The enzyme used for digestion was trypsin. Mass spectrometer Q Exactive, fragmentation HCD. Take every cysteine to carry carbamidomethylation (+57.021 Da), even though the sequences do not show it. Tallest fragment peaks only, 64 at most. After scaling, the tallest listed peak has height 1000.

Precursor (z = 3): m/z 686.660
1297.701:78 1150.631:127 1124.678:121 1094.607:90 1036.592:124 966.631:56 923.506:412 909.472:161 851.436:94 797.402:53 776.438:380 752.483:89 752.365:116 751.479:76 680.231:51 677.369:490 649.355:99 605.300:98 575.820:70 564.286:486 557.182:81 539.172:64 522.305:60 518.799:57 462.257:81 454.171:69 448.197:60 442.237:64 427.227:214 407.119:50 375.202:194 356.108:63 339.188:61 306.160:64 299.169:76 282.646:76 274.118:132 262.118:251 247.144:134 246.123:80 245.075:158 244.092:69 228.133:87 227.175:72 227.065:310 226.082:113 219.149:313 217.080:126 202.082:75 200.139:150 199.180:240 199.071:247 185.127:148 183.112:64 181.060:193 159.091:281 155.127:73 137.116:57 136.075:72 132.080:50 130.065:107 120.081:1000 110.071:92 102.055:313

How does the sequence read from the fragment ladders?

The neutral mass calculated from the precursor m/z 686.660 and charge 3+ is 2056.958 Da.

Starting from water plus a proton (19.018), the y series reads from the C-terminus:
y1 185.127: +166.109 = R(+10.01)
y2 299.169: +114.042 = N
y3 427.227: +128.058 = Q
y4 564.286: +137.059 = H
y5 677.369: +113.083 = L/I
y6 776.438: +99.069 = V
y7 923.506: +147.068 = F
y8 1036.592: +113.086 = L/I
y9 1150.631: +114.039 = N
y10 1297.701: +147.070 = F
Last y ion to MH+: 760.26 = a gap (residues unknown)

Combined: <760.26>FNLFVLHQNR(+10.01). These steps give only the mass of each gap. L is written for L/I.

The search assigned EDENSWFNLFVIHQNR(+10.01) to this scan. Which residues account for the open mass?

760.26 Da is EDENSW, whose residues add up to 760.266.
Peptide mass: 2056.963 Da (calculated).

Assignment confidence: 0.99
Marked peaks: y(1) (185.127), y(2) (299.169), y(3) (427.227), y(4) (564.286), y(4)^2+ (282.646), y(5) (677.369), y(5)^2+ (339.188), y(6) (776.438), y(7) (923.506), y(7)^2+ (462.257), y(8) (1036.592), y(8)^2+ (518.799), y(9) (1150.631), y(9)^2+ (575.820), y(10) (1297.701), y(10)^2+ (649.355), y(14)^3+ (605.300), b(2) (245.075), b(2)-H2O (227.065), b(3)-H2O (356.108), b(5)-H2O (557.182), a(1) (102.055), a(2) (217.080), NL-CO internal (200.139), NS internal (202.082), FV-CO internal (219.149), EN-H2O internal (226.082), NL internal (228.133), EN internal (244.092), SW-CO internal (246.123), FV internal (247.144), FN internal (262.118), SW internal (274.118), FNL internal (375.202), WFN internal (448.197), imm(H) (110.071), imm(F) (120.081), imm(W) (159.091)